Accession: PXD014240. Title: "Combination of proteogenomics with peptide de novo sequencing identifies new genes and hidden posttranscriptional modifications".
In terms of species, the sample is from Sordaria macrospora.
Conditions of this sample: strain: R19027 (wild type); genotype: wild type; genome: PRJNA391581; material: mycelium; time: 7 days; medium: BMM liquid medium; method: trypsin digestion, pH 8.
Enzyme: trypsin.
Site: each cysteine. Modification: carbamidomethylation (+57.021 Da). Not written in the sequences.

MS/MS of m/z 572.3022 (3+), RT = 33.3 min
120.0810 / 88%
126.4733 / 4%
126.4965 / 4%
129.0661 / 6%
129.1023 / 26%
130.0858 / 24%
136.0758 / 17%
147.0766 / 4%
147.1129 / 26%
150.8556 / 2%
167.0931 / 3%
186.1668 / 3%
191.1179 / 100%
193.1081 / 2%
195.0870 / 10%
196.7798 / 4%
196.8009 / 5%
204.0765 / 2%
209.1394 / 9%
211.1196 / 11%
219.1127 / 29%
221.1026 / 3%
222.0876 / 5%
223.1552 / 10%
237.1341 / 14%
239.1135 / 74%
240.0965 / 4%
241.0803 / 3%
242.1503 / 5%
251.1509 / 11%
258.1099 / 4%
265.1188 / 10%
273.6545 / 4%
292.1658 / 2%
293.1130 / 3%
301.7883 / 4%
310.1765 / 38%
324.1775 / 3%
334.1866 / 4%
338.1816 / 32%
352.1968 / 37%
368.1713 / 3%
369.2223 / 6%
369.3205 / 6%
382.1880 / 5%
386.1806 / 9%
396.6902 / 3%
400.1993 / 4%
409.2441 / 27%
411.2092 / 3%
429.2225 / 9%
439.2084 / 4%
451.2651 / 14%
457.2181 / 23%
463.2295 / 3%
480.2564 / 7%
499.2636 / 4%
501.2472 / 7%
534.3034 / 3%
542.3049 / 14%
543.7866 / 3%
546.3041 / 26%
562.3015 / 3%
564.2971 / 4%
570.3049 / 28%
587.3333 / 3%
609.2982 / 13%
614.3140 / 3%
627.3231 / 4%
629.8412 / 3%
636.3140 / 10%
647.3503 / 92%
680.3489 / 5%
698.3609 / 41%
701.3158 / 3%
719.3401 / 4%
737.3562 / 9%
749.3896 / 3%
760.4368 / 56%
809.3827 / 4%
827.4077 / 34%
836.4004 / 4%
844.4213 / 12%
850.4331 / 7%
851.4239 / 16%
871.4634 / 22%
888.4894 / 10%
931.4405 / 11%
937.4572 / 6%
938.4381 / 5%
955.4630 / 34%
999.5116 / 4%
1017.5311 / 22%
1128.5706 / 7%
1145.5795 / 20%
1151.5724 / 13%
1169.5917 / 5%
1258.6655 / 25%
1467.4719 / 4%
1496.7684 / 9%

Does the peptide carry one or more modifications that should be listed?
Nope.

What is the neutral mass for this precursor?
The value is 1713.885 Da, the product of (m/z − 1.00728) and 3.

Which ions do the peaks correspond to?
  191.1179 a2
  647.3503 y5
  120.0810 immonium F
  239.1135 int(TH)
  760.4368 y6
  698.3609 b6
  310.1765 y2
  352.1968 int(THI)
  827.4077 b7
  955.4630 b8
  338.1816 int(THV)
  219.1127 b2
  570.3049 b5
  409.2441 y3
  147.1129 y1
  129.1023 y1-H2O
  546.3041 y4
  1258.6655 y10
  130.0858 y1-NH3
  457.2181 b4
  1017.5311 y8
  871.4634 y7-NH3
  1145.5795 y9
  136.0758 immonium Y
  237.1341 int(HV)
  451.2651 int(ITHV)
  542.3049 a5
  1151.5724 b10-H2O
  251.1509 int(HI)
  211.1196 int(TH-CO)
  223.1552 int(HI-CO)
  888.4894 y7
  386.1806 int(FTH)
  209.1394 int(HV-CO)
  429.2225 a4
  1496.7684 y12
  1128.5706 y9-NH3
  501.2472 int(THVY)
  480.2564 int(THIQ)
  937.4572 b8-H2O
  938.4381 b8-NH3
  242.1503 int(IQ)
  1169.5917 b10
  680.3489 b6-H2O
  273.6545 y4^2+
  999.5116 y8-H2O
  334.1866 int(THI-H2O)
  809.3827 b7-H2O
  258.1099 int(QE)
  147.0766 y2-NH3^2+
  499.2636 int(FTHI)
  564.2971 y9-H2O^2+
  439.2084 b4-H2O
  240.0965 int(QE-H2O)
  400.1993 int(HVY)
  221.1026 int(TH-H2O)
  324.1775 y5^2+
  629.8412 y10^2+
  368.1713 int(FTH-H2O)
  292.1658 a3

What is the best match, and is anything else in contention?
AFTHIQEQITHVYK - high

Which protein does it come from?
Structural maintenance of chromosomes protein (SMACR_04013, A0A8S8ZMK8), residues 1108 to 1121.